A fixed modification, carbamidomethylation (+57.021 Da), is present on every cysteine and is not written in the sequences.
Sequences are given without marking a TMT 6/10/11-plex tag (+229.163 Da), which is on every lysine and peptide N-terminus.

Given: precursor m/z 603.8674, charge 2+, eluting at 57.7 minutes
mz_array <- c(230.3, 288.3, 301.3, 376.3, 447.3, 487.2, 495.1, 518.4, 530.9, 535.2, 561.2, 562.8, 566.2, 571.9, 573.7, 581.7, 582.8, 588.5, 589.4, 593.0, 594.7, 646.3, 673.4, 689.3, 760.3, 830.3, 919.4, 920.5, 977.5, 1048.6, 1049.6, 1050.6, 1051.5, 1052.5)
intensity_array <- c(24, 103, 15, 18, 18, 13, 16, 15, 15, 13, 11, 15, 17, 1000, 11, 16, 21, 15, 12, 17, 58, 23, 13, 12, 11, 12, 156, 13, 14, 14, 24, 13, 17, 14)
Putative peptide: AM(+15.99)IGAAAK
Estimated confidence: probable, 90%
Modifications: oxidation on M2
Elemental formula: C47[13C]8H97N11[15N]2O14S
Explained intensity: 7%
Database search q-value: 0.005
Protein: Lysophosphatidylcholine acyltransferase 2 (PAPYR_711, A0ABQ8UU98)
Residues: 164-171
Organism: Paratrimastix pyriformis
Observed mass: 1205.720 Da
Peak assignments:
376.3  y1
447.3  y2
594.7  parent-H2O 2+
646.3  y5

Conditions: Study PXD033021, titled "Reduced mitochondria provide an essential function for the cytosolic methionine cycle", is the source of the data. This sample is of Paratrimastix pyriformis origin. Experimental condition: material: cells; tmt channels: differential centrifugation subcellular fractions (LOPIT). Proteolytic enzyme: trypsin. Spectra from Orbitrap Fusion, fragmentation method CID. Fragments were measured at unit resolution, so match them within 0.5 m/z.